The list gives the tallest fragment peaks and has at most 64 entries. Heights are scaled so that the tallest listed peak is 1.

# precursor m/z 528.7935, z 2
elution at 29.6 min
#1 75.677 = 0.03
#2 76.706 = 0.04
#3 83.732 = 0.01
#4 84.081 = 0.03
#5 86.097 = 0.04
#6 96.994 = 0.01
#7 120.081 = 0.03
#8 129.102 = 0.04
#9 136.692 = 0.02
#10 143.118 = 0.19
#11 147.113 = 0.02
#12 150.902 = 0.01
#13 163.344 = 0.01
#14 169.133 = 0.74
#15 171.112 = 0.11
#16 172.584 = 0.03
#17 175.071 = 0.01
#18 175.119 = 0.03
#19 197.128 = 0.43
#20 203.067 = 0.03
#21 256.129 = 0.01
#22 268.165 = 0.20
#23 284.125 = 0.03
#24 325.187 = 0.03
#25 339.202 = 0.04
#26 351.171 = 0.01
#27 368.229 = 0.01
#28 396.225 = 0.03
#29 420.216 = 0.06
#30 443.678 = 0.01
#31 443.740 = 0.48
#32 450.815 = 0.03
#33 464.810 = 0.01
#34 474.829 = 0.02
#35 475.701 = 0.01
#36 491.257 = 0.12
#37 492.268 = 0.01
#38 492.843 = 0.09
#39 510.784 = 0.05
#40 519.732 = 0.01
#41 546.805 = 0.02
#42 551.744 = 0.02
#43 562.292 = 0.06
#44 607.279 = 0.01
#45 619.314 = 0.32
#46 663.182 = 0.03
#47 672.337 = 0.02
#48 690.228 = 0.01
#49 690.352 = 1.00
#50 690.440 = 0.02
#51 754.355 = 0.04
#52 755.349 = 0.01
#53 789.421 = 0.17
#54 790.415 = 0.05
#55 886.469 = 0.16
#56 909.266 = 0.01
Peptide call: AVPVAGAASASR, 99%
Modified residues: none; Elemental formula: C44H77N15O15; Mass error: +0.1 ppm; Cleavages seen: 8 of 11; Source protein: VPS10 domain-containing receptor SorCS2 (Sorcs2, Q9EPR5); Protein positions: 118-129; Observed mass: 1055.572 Da
Matched peaks: y1 175.119 | y4 420.216 | y5 491.257 | y6 562.292 | y7 619.314 | y8 690.352 | y9 789.421 | y10 886.469 | y10 2+ 443.740 | b2 171.112 | b3 268.165 | y8-H2O 672.337 | a2 143.118 | int VP-CO 169.133 | int VP 197.128 | int PVAG 325.187 | int PVAGA 396.225

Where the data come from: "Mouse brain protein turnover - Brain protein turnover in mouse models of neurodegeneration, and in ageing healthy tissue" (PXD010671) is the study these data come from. Taxon: Mus musculus. The study combines metabolic labelling of live mice with heavy lysine (K6) and proteomic profiling to measure protein turnover and abundance in brain and spinal cord. Mouse models of neurodegeneration (TgCRND8, App NL-F knockin, SOD1-G93A) at presymptomatic and symptomatic ages are compared with age-matched wild-type mice, and ageing wild-type mice are also compared. Sample conditions: medium: heavy lysine (13C6-lysine) diet. The digestion used trypsin. Spectra were acquired by HCD fragmentation; the instrument was Q Exactive.